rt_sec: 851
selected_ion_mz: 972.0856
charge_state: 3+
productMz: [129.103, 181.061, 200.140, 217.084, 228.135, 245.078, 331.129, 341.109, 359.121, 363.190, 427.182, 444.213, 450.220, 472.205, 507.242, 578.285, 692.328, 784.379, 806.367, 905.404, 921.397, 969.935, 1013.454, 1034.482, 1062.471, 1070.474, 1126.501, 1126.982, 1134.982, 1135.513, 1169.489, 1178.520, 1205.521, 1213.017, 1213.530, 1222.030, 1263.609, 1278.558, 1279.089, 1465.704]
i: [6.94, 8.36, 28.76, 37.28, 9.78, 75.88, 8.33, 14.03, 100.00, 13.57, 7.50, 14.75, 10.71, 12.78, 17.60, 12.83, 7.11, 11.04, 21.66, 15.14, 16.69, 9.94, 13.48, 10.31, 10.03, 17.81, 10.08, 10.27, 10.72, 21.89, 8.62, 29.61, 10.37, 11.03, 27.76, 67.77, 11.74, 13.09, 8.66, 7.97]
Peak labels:
129.10  y1-H2O
200.14  internal-NI-CO
217.08  a2
228.14  internal-NI
245.08  b2
331.13  a3
341.11  b3-H2O
359.12  b3
363.19  y3
444.21  a4
450.22  y4
472.21  b4
507.24  y5
578.29  y6
692.33  y7
806.37  y8
905.40  y17²⁺
921.40  y9
969.94  y18²⁺
1013.45  y19²⁺
1034.48  y10
1070.47  y20²⁺
1134.98  y21²⁺
1135.51  y11
1169.49  y22-H2O²⁺
1178.52  y22²⁺
1213.02  y23-H2O²⁺
1213.53  y23-NH3²⁺
1222.03  y23²⁺
1263.61  y12
1278.56  y24²⁺
1465.70  y14
Sequence: DENISSENSEENTSDKTLDNNAGSSEK (confidence 0.99)
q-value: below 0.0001; From protein: Mitochondrial intermembrane space import and assembly protein 40 (MIA40, P36046); Species: Saccharomyces cerevisiae; Measured neutral mass: 2913.235 Da; Order taken from the database: D1-E2, E11-T13, S14-D15, S25-K27

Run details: Sample organism: Saccharomyces cerevisiae. Experimental condition: material: mitochondria; genotype: fmp40 deletion; method: Orbitrap Exploris 480, DDA positive mode. Proteolysis: trypsin. Fragmentation technique: HCD.